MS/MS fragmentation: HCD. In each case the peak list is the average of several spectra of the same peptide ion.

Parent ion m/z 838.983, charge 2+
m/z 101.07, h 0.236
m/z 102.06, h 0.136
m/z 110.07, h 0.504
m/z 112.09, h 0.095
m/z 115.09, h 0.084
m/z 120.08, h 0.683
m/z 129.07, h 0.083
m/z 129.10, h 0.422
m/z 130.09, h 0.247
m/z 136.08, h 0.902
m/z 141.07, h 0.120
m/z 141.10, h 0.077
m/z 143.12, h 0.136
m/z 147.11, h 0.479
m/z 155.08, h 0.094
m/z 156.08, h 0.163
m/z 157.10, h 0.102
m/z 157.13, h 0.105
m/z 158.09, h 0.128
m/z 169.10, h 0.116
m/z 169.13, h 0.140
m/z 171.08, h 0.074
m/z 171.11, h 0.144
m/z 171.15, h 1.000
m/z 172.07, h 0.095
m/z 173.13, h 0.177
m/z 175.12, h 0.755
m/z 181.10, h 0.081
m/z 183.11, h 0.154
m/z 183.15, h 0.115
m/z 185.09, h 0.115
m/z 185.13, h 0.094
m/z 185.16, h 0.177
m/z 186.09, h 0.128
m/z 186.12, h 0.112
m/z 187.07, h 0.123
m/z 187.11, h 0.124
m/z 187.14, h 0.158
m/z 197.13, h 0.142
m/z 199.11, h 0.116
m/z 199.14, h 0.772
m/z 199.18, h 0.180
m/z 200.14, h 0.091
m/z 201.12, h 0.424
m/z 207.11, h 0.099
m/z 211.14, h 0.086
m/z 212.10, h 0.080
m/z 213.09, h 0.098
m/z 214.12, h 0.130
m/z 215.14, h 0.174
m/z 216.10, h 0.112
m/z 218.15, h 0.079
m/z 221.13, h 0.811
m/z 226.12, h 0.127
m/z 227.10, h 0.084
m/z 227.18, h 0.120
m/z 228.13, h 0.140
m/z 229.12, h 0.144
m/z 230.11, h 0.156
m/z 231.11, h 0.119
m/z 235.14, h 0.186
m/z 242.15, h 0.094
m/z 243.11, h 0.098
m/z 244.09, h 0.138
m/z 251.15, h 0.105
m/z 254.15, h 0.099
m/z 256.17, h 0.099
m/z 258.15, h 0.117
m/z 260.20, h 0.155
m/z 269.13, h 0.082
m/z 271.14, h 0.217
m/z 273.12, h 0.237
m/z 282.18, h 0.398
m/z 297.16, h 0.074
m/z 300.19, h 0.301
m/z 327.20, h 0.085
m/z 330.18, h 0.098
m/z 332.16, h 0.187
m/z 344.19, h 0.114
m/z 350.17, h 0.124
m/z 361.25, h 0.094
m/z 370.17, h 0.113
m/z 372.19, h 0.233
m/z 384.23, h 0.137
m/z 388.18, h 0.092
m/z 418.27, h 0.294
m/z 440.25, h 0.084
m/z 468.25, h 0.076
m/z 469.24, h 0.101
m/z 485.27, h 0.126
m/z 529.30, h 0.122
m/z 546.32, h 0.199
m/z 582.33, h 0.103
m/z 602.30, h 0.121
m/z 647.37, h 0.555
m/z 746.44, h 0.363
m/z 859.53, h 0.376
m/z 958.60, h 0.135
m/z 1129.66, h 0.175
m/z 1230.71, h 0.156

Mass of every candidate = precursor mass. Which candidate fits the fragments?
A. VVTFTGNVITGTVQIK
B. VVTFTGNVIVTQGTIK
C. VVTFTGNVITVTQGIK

VVTFTGNVIVTQGTIK, option B. Ion types: b and y; matched: 9 for A, 13 for B and 10 for C.

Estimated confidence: very high
Fragment matches: [(147.11, "y1"), (260.20, "y2"), (361.25, "y3"), (418.27, "y4"), (546.32, "y5"), (647.37, "y6"), (746.44, "y7"), (859.53, "y8"), (958.60, "y9"), (1129.66, "y11"), (1230.71, "y12"), (199.14, "b2"), (300.19, "b3"), (129.10, "y1-H2O"), (130.09, "y1-NH3"), (529.30, "y5-NH3"), (282.18, "b3-H2O"), (171.15, "a2"), (271.14, "int. GNV"), (273.12, "int. TGN"), (327.20, "int. NVI"), (332.16, "int. TFT-H2O"), (350.17, "int. TFT"), (372.19, "int. TGNV"), (384.23, "int. GNVI"), (388.18, "int. TQGT"), (101.07, "imm(Q)"), (120.08, "imm(F)")]